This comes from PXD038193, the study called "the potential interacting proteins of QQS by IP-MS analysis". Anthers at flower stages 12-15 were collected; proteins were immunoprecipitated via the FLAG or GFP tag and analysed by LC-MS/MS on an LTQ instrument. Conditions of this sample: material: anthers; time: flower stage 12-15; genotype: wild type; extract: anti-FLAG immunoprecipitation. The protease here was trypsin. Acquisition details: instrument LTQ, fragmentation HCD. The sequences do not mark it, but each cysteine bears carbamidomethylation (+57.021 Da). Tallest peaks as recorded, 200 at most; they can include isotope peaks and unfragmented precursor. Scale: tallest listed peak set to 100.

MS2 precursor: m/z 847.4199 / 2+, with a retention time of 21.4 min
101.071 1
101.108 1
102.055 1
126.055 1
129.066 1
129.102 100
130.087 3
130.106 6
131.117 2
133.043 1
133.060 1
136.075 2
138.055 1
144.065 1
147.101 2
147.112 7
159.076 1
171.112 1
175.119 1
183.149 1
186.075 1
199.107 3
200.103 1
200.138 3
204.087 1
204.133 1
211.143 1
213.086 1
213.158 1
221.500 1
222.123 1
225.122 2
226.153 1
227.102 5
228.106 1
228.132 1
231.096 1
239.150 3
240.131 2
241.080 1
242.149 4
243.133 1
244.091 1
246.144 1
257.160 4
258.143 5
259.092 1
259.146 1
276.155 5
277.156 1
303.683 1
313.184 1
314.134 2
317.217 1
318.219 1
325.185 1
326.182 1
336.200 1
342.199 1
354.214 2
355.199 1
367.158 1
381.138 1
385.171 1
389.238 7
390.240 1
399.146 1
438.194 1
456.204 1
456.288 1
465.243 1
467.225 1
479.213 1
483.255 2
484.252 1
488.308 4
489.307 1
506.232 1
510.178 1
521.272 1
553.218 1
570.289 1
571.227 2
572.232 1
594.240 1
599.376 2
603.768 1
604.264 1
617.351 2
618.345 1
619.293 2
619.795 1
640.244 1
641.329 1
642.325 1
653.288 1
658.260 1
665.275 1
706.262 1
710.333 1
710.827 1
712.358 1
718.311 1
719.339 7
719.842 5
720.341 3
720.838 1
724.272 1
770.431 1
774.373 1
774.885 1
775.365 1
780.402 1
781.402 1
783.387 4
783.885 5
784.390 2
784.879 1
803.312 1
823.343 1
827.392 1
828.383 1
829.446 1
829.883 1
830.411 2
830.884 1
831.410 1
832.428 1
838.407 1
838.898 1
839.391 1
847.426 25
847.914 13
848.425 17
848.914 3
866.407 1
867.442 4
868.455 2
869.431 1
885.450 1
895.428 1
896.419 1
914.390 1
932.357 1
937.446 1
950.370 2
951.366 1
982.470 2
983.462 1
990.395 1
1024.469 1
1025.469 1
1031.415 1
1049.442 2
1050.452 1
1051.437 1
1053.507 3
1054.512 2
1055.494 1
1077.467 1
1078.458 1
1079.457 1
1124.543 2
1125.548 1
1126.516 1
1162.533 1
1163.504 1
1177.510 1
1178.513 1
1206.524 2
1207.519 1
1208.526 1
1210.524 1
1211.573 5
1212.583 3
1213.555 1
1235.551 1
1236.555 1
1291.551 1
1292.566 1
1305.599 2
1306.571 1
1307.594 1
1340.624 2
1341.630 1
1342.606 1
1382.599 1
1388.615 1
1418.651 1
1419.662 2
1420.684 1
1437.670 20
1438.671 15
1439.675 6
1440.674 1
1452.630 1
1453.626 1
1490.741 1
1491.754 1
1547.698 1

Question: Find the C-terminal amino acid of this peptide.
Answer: K = lysine.

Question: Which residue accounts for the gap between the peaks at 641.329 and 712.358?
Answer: The gap is 71.029, which matches alanine (A), residue mass 71.037.

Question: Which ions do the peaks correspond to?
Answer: 147.112 = y1 +K, 276.155 = y2 +E, 389.238 = y3 +L, 488.308 = y4 +V, 617.351 = y5 +E, 780.402 = y6 +Y, 867.442 = y7 +S, 982.470 = y8 +D, 1053.507 = y9 +A, 1124.543 = y10 +A, 1211.573 = y11 +S, 1340.624 = y12 +E, 1437.670 = y13 +P, 719.339 = y13++, 783.387 = y14++ +K, 129.066 = b2 +GA, 257.160 = b3 +K, 354.214 = b4 +P, 483.255 = b5 +E, 570.289 = b6 +S, 641.329 = b7 +A, 712.358 = b8 +A, 827.392 = b9 +D, 1206.524 = b12 +SYE, 603.768 = b12++, 1305.599 = b13 +V, 774.373 = b15++ +LE, 129.102 = y1-H2O, 130.087 = y1-NH3, 258.143 = y2-H2O, 1419.662 = y13-H2O, 710.333 = y13-H2O++, 239.150 = b3-H2O, 240.131 = b3-NH3, 336.200 = b4-H2O, 465.243 = b5-H2O, 896.419 = b10-H2O, 101.071 = a2, 838.407 = parent-H2O++, 838.898 = parent-NH3++, 159.076 = int(SA), 199.107 = int(PE-CO), 200.138 = int(AK), 213.158 = int(VL), 225.122 = int(LE-H2O), 226.153 = int(KP), 227.102 = int(PE), 243.133 = int(LE), 314.134 = int(PES), 342.199 = int(EVL), 355.199 = int(KPE), 385.171 = int(PESA), 479.213 = int(SYEV), 101.108 = K immonium, 102.055 = E immonium, 136.075 = Y immonium, 130.106 = y1-H2O isotope, 228.106 = int(PE) isotope, 259.146 = y2-H2O isotope, 277.156 = y2 isotope, 390.240 = y3 isotope, 489.307 = y4 isotope, 719.842 = y13++ isotope, 720.341 = y13++ 2nd isotope, 720.838 = y13++ 3rd isotope, 781.402 = y6 isotope, 783.885 = y14++ isotope, 784.390 = y14++ 2nd isotope, 1054.512 = y9 isotope, 1125.548 = y10 isotope, 1207.519 = b12 isotope, 1208.526 = b12 2nd isotope, 1212.583 = y11 isotope, 1341.630 = y12 isotope, 1438.671 = y13 isotope, 1439.675 = y13 2nd isotope, 1440.674 = y13 3rd isotope

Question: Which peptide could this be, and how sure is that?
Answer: GAKPESAADSYEVLEK
Estimated probability: 0.99

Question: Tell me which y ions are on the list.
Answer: y1, y2, y3, y4, y5, y6, y7, y8, y9, y10, y11, y12, y13 and y14.

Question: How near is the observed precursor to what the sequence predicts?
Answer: From the calculated m/z, 847.4176, an error of +2.7 ppm follows.

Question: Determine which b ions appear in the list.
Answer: b2, b3, b4, b5, b6, b7, b8, b9, b12, b13 and b15.